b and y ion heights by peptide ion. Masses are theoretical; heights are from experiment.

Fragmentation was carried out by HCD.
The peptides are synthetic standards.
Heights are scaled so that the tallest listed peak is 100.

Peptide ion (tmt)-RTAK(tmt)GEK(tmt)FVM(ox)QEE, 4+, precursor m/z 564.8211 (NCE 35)
148.060 56% <y1>
277.103 7% <y2>
367.898 11% <b6+++>
405.162 4% <y3>
486.983 11% <b7+++>
487.319 7% <b2>
536.006 37% <b8+++>
551.343 7% <b6++>
569.029 100% <b9+++>
618.041 52% <b10+++>
660.727 37% <b11+++>
703.741 15% <b12+++>

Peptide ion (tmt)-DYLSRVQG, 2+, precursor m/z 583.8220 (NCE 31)
204.098 14% <y2>
303.166 7% <y3>
345.197 50% <b1>
432.742 57% <b5++>
482.277 14% <b6++>
508.260 21% <b2>
546.299 57% <y5>
621.345 57% <b3>
659.383 14% <y6>
708.377 14% <b4>
822.447 100% <y7>

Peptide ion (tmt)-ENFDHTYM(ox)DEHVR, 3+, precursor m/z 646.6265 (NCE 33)
175.119 24% <y1>
274.187 6% <y2>
359.213 5% <b1>
401.679 3% <y6++>
411.246 13% <y3>
436.709 78% <b5++>
483.211 8% <y7++>
487.232 63% <b6++>
533.735 10% <y8++>
540.289 28% <y4>
568.764 7% <b7++>
602.264 17% <y9++>
620.324 9% <b3>
642.282 8% <b8++>
655.316 18% <y5>
699.795 11% <b9++>
735.351 100% <b4>
764.317 6% <b10++>
802.351 15% <y6>
832.846 6% <b11++>
872.410 13% <b5>
882.380 3% <b12++>
965.415 26% <y7>
973.458 3% <b6>
1066.462 13% <y8>

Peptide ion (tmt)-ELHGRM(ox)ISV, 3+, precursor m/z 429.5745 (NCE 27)
118.086 57% <y1>
205.118 64% <y2>
305.182 64% <b3++>
333.692 2% <b4++>
359.213 68% <b1>
411.743 23% <b5++>
464.755 21% <y8++>
472.297 98% <b2>
485.261 55% <b6++>
541.803 91% <b7++>
585.319 100% <b8++>
609.356 2% <b3>
621.339 4% <y5>
678.360 55% <y6>
815.419 2% <y7>

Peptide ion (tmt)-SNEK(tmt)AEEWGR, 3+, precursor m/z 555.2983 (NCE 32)
175.119 23% <y1>
232.140 2% <y2>
317.202 4% <b1>
418.220 44% <y3>
431.245 4% <b2>
459.276 13% <b4++>
494.795 10% <b5++>
547.262 12% <y4>
552.804 17% <y7++>
559.316 44% <b6++>
560.288 8% <b3>
617.325 3% <y8++>
623.838 100% <b7++>
674.346 8% <y9++>
676.305 4% <y5>
716.877 17% <b8++>
745.388 41% <b9++>
747.342 5% <y6>

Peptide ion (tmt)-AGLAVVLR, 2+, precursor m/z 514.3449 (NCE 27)
175.119 100% <y1>
288.203 5% <y2>
301.207 23% <b1>
358.229 4% <b2>
471.313 10% <b3>
486.340 8% <y4>
542.350 22% <b4>
557.377 10% <y5>
641.418 51% <b5>
727.482 23% <y7>
740.487 62% <b6>
853.571 41% <b7>

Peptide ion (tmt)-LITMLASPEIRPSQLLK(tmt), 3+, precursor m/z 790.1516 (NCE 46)
343.254 100% <b1>
376.276 37% <y1>
456.338 43% <b2>
489.360 19% <y2>
557.386 54% <b3>
592.390 3% <y8++>
602.444 11% <y3>
688.427 45% <b4>
705.438 1% <y10++>
730.502 3% <y4>
801.511 23% <b5>
817.534 4% <y5>
872.548 11% <b6>
914.587 15% <y6>
959.580 6% <b7>
1183.772 3% <y8>
1409.868 2% <y10>
1496.900 1% <y11>
1567.937 2% <y12>

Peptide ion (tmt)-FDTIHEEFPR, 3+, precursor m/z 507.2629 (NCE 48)
175.119 27% <y1>
210.124 2% <y3++>
272.172 22% <y2>
377.239 20% <b1>
407.696 3% <y6++>
419.240 16% <y3>
422.232 3% <b5++>
486.753 1% <b6++>
492.266 100% <b2>
548.283 13% <y4>
593.313 35% <b3>
677.325 14% <y5>
706.397 9% <b4>
814.384 4% <y6>

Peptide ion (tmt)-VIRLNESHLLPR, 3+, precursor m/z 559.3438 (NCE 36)
175.119 77% <y1>
272.172 32% <y2>
299.716 14% <b3++>
318.203 9% <y5++>
329.239 14% <b1>
361.719 5% <y6++>
385.256 18% <y3>
442.323 5% <b2>
477.800 14% <b6++>
498.340 27% <y4>
521.316 14% <b7++>
589.846 100% <b8++>
635.399 14% <y5>
646.388 55% <b9++>
674.396 14% <y11++>
702.930 27% <b10++>
722.431 27% <y6>
851.473 9% <y7>
965.516 9% <y8>
1041.625 9% <b7>
1078.600 9% <y9>